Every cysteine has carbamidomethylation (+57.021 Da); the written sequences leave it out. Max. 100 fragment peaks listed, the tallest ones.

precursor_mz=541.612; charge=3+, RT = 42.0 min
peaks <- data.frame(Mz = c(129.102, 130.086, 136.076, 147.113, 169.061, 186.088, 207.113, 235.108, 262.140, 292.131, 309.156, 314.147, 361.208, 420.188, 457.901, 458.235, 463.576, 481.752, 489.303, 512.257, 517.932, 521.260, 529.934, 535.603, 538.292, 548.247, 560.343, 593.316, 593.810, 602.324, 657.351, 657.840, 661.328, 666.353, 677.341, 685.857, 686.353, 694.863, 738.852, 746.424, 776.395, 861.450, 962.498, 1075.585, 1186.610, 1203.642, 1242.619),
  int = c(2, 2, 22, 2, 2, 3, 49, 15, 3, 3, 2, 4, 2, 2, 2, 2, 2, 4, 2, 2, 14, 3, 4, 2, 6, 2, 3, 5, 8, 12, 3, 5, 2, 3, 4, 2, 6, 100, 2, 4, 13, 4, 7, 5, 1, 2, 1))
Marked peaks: 361.208 [y2], 489.303 [y3], 560.343 [y4], 746.424 [y5], 861.450 [y6], 962.498 [y7], 481.752 [y7 2+], 1075.585 [y8], 538.292 [y8 2+], 1203.642 [y9], 602.324 [y9 2+], 666.353 [y10 2+], 694.863 [y11 2+], 463.576 [y11 3+], 776.395 [y12 2+], 517.932 [y12 3+], 235.108 [b2], 292.131 [b3], 420.188 [b4], 548.247 [b5], 661.328 [b6], 1186.610 [y9-NH3], 593.316 [y9-H2O 2+], 593.810 [y9-NH3 2+], 657.351 [y10-H2O 2+], 657.840 [y10-NH3 2+], 685.857 [y11-H2O 2+], 686.353 [y11-NH3 2+], 207.113 [a2], 535.603 [prec-H2O 3+], 186.088 [int GQ], 314.147 [int GQQ], 136.076 [immonium Y]
Candidate peptides: {"AYGQQLTDWAKRW": "90%"}
Elemental formula: C75H107N21O20
Theoretical neutral mass: 1621.8001 Da
Explained intensity: 91%
Backbone bonds with an ion: 11 of 12
Measured neutral mass: 1621.814 Da
Order not shown by the fragments: R12-W13

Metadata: The sample under study is from Homo sapiens. Fragmentation mode: HCD.